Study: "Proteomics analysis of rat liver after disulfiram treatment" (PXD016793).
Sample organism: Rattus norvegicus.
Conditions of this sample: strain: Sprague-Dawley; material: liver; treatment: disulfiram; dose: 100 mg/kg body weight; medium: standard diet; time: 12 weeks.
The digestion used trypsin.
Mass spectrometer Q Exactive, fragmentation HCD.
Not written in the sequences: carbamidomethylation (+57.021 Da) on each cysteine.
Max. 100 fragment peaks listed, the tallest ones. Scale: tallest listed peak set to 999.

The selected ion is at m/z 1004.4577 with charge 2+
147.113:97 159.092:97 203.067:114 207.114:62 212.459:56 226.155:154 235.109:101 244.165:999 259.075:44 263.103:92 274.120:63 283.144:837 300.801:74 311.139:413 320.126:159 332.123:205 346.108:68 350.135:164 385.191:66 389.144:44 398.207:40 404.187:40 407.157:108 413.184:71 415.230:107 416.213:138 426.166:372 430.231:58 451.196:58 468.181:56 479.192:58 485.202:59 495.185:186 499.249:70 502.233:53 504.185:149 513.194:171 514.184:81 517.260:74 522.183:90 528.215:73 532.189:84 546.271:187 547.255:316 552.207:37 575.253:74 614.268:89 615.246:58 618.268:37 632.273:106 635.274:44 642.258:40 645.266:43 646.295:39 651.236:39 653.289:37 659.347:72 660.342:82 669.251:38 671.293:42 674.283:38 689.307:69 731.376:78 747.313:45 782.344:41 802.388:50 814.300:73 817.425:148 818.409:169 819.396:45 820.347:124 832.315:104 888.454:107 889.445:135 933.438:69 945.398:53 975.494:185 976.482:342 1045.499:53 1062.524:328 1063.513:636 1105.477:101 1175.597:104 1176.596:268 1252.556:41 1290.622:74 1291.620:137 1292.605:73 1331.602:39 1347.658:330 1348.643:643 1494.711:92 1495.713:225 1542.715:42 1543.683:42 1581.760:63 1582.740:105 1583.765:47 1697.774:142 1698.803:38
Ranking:
- YFDSFGDLSSASAIMGN[Deamidated]PK	95%
PTMs: deamidation on N17
Elemental formula: C89H130N20O31S
Precursor mass error: +3.8 ppm
Share of listed intensity explained: 62%
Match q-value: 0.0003
Precursor neutral mass: 2006.901 Da
Order taken from the database: Y1-F2, G16-N17
Assignments: 244.165 -> y2, 283.144 -> a2, 1348.643 -> y14, 1063.513 -> y11, 311.139 -> b2, 426.166 -> b3, 976.482 -> y10, 547.255 -> y5, 1176.596 -> y12, 1495.713 -> y15, 332.123 -> int(FDS-H2O), 495.185 -> b4-H2O, 513.194 -> b4, 818.409 -> y8, 350.135 -> int(FDS), 320.126 -> int(FGD), 226.155 -> y2-H2O, 1697.774 -> y17, 416.213 -> y4, 1291.620 -> y13, 889.445 -> y9, 203.067 -> int(DS), 407.157 -> int(DSFG), 1582.740 -> y16, 832.315 -> b7, 235.109 -> int(SF), 147.113 -> y1, 263.103 -> int(FD), 660.342 -> y6, 731.376 -> y7, 814.300 -> b7-H2O, 207.114 -> int(SF-CO), 485.202 -> a4, 1045.499 -> y11-H2O, 945.398 -> b8, 398.207 -> y4-H2O, 642.258 -> b5-H2O